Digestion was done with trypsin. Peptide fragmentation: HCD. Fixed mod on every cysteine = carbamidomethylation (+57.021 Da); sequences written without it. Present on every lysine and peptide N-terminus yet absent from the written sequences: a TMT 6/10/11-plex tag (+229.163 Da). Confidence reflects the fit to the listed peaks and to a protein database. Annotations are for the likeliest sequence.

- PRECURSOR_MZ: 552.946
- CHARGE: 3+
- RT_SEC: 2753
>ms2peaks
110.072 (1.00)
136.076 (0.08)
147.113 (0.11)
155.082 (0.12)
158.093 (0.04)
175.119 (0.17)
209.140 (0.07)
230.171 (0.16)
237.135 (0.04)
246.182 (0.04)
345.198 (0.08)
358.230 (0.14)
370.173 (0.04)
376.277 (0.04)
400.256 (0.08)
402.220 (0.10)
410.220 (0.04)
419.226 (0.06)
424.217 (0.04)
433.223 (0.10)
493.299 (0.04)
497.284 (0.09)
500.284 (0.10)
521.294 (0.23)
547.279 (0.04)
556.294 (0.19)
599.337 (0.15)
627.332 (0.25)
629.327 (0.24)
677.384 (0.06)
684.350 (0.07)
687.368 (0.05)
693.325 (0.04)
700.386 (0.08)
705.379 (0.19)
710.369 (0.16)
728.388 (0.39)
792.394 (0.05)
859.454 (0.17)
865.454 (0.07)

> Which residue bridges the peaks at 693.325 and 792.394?
The step is 99.069; valine (V) has residue mass 99.068 and matches it.

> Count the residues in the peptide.
It has 13 residues.

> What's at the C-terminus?
Arginine (R).

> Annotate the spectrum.
175.119 [y1+ +R], 693.325 [y5+], 792.394 [y6+ +V], 345.198 [b1+ +D], 402.220 [b2+ +G], 556.294 [b4+ +PG], 627.332 [b5+ +A], 433.223 [b7++ +TH], 547.279 [b9++ +VE], 158.093 [y1-NH3+], 500.284 [y4-CH4SO+], 629.327 [y5-CH4SO+], 865.454 [y7-CH4SO+], 710.369 [b6-H2O+], 424.217 [b7-H2O++], 599.337 [a5+], 155.082 [GP internal], 209.140 [HV-CO internal], 237.135 [HV internal], 110.072 [Imm-H], 230.171 [cleaved tag]

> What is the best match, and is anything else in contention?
{"DGPGATHVEIM[Oxidation]ER": 0.99}

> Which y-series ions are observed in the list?
y1, y5 and y6.